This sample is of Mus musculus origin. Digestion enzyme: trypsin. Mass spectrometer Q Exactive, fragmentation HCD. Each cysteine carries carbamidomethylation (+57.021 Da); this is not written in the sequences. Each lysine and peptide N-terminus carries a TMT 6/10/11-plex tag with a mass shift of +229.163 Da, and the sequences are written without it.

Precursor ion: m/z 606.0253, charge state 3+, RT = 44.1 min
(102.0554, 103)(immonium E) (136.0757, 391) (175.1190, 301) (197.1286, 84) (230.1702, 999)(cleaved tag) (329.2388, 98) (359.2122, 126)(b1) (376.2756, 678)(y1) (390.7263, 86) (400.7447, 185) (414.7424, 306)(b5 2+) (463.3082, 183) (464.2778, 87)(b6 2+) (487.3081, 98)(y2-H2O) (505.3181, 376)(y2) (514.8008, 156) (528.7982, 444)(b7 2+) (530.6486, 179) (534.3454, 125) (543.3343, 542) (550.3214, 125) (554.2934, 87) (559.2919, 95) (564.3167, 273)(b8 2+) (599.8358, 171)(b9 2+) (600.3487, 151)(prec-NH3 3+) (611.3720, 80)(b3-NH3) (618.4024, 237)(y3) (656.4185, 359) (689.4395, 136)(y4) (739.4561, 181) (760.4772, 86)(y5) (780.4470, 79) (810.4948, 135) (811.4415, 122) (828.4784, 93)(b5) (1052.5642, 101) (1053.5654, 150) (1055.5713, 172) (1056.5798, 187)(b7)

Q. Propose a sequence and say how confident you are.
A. ERLAEVEAALEK
Probability: 99%